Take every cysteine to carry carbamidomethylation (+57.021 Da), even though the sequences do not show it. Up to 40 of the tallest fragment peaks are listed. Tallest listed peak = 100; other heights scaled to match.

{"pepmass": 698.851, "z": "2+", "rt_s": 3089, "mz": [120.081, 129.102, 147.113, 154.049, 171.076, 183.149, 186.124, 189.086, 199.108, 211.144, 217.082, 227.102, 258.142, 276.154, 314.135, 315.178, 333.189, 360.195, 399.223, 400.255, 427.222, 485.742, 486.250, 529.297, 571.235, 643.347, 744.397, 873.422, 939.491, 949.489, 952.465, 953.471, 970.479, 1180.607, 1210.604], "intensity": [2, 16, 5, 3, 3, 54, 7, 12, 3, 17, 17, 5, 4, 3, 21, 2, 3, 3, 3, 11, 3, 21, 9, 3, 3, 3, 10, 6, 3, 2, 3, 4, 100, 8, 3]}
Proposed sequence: SEPIPETNEGPVK
How sure: very strong
PTMs: none
Intensity explained: 88%
Bonds covered: 9 of 12
Protein: Protein disulfide-isomerase A3 (Pdia3, P11598)
Protein positions: 367-379
Species: Rattus norvegicus
Matched peaks: 147.11 -> y1; 400.26 -> y4; 529.30 -> y5; 643.35 -> y6; 744.40 -> y7; 873.42 -> y8; 970.48 -> y9; 485.74 -> y9 2+; 1180.61 -> y11; 217.08 -> b2; 314.14 -> b3; 427.22 -> b4; 129.10 -> y1-H2O; 952.47 -> y9-H2O; 953.47 -> y9-NH3; 189.09 -> a2; 399.22 -> a4; 183.15 -> internal-PI-CO; 199.11 -> internal-EP-CO; 211.14 -> internal-PI; 227.10 -> internal-EP; 571.24 -> internal-PETNE

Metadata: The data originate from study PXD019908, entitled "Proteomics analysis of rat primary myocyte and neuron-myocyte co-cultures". This sample is of Rattus norvegicus origin. Digestion enzyme: trypsin. The spectra were recorded on Q Exactive.